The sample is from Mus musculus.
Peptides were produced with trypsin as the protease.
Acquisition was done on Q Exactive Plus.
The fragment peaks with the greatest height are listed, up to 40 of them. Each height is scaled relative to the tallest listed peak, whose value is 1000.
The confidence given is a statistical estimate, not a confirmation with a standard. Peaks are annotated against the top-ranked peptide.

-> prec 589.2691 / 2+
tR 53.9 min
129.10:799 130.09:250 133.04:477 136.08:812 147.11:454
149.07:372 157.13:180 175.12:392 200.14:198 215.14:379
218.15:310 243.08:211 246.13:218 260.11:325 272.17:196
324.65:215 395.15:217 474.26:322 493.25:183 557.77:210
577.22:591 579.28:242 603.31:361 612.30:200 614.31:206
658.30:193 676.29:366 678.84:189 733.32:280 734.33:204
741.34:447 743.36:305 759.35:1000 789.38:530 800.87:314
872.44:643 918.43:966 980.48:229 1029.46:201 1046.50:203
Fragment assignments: 175.12 = y1 +R | 272.17 = y2 +P | 474.26 = y4 +TT | 603.31 = y5 +E | 789.38 = y6 +W | 918.43 = y7 +E | 1046.50 = y8 +Q | 260.11 = b2 +MQ | 1029.46 = y8-NH3 | 243.08 = b2-NH3
Candidate sequences:
- MQEWETTPR (confidence 0.99)
Modifications: none
Calculated mass: 1176.5234 Da
Precursor mass error: +0.2 ppm
Explained intensity: 26%
Backbone bonds with an ion: 7 of 8
Source protein: FYVE, RhoGEF and PH domain-containing protein 4 (Fgd4, Q91ZT5)
Residues: 276-284
Protein's organism: Mus musculus
Observed mass: 1176.524 Da